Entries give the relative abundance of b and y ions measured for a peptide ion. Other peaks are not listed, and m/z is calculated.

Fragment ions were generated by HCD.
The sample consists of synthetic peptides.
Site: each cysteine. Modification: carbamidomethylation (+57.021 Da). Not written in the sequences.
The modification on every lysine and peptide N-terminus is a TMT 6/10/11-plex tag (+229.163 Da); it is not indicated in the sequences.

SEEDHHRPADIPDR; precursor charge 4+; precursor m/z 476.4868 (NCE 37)
175.119	80	y1
194.103	15	y3²⁺
290.146	13	y2
317.202	9	b1
359.525	5	y9³⁺
374.183	3	b7³⁺
387.199	75	y3
392.203	3	y7²⁺
405.211	31	y10³⁺
406.534	4	b8³⁺
414.190	7	b5²⁺
430.213	4	b9³⁺
443.553	4	y11³⁺
446.245	26	b2
468.555	49	b10³⁺
470.254	19	y8²⁺
482.720	3	b6²⁺
500.283	44	y4
506.250	2	b11³⁺
538.783	76	y9²⁺
560.770	7	b7²⁺
575.287	22	b3
576.943	3	b13³⁺
607.313	10	y10²⁺
609.297	3	b8²⁺
615.310	7	y5
644.815	2	b9²⁺
664.826	3	y11²⁺
686.347	5	y6
690.314	100	b4
702.329	48	b10²⁺
729.348	2	y12²⁺
758.871	4	b11²⁺
783.400	25	y7
793.869	1	y13²⁺
827.373	11	b5
964.432	1	b6

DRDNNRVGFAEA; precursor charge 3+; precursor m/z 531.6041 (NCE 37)
219.098	18	y2
251.153	29	b2²⁺
290.135	12	y3
308.666	100	b3²⁺
345.197	29	b1
365.688	18	b4²⁺
422.709	18	b5²⁺
500.760	24	b6²⁺
578.805	6	b8²⁺
624.808	35	y11²⁺
652.339	35	b9²⁺
687.857	53	b10²⁺
730.368	24	b4
749.394	12	y7
752.379	47	b11²⁺
863.437	6	y8
977.480	18	y9
1092.507	6	y10

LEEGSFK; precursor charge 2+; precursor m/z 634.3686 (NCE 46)
343.254	90	b1
376.276	100	y1
472.297	85	b2
523.344	46	y2
601.339	36	b3
610.376	14	y3
658.361	30	b4
667.398	32	y4
745.393	21	b5
796.440	13	y5
925.483	12	y6

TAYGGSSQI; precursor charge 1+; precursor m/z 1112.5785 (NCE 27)
260.160	3	y2
331.218	33	b1
347.193	3	y3
402.255	65	b2
548.267	7	y6
565.318	100	b3
622.340	40	b4
679.361	32	b5
711.331	15	y7
766.393	55	b6
782.368	13	y8
853.425	50	b7
981.484	99	b8

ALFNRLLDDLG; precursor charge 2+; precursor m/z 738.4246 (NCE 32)
189.123	2	y2
301.207	10	b1
414.291	8	b2
416.256	5	b5²⁺
472.798	3	b6²⁺
529.340	5	b7²⁺
561.360	5	b3
586.853	51	b8²⁺
644.367	100	b9²⁺
675.403	3	b4
700.909	14	b10²⁺
801.446	1	y7
915.489	3	y8
1062.558	5	y9
1172.699	1	b8
1175.642	9	y10

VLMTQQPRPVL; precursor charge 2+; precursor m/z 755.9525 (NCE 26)
231.170	5	y2
328.223	24	y3
329.239	100	b1
442.323	48	b2
484.324	2	y4
573.363	31	b3
581.377	34	y5
591.837	1	y10²⁺
592.345	90	b8²⁺
640.871	2	b9²⁺
674.411	16	b4
690.405	36	b10²⁺
709.436	11	y6
802.469	19	b5
837.494	10	y7
930.528	43	b6
938.542	24	y8
1069.582	31	y9
1182.666	59	y10
1183.682	36	b8